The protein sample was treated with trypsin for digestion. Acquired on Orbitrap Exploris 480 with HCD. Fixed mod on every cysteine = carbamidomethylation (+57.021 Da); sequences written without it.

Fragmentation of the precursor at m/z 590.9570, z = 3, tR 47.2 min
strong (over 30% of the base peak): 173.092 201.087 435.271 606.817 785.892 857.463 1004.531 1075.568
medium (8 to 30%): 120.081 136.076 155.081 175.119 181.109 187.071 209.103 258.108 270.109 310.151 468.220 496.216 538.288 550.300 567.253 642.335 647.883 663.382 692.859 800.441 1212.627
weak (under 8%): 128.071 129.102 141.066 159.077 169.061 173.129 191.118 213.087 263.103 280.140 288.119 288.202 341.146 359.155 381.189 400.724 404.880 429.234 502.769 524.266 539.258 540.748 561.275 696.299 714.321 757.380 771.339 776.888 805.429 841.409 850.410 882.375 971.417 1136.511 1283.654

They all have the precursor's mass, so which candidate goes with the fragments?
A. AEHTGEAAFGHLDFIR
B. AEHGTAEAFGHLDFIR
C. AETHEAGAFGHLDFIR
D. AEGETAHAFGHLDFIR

AEGETAHAFGHLDFIR, labeled D. How many b and y ions does each candidate match? 19 for A, 20 for B, 18 for C and 25 for D.

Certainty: 99%
Peak identities:
120.081 → imm F
159.077 → internal-EG-CO
169.061 → internal-EG-H2O
173.092 → a2
175.119 → y1
181.109 → internal-AH-CO
187.071 → internal-EG
201.087 → b2
209.103 → internal-AH
258.108 → b3
263.103 → internal-DF
270.109 → internal-GET-H2O
280.140 → internal-AHA
288.119 → internal-GET
288.202 → y2
310.151 → internal-TAH
359.155 → internal-GETA
381.189 → internal-TAHA
400.724 → y6 2+
429.234 → y7 2+
435.271 → y3
502.769 → y8 2+
524.266 → y14 3+
538.288 → y9 2+
550.300 → y4
606.817 → y10 2+
642.335 → y11 2+
663.382 → y5
692.859 → y12 2+
696.299 → b7
757.380 → y13 2+
776.888 → y14-H2O 2+
785.892 → y14 2+
800.441 → y6
841.409 → y15-H2O 2+
850.410 → y15 2+
857.463 → y7
971.417 → b10
1004.531 → y8
1075.568 → y9
1212.627 → y10
1283.654 → y11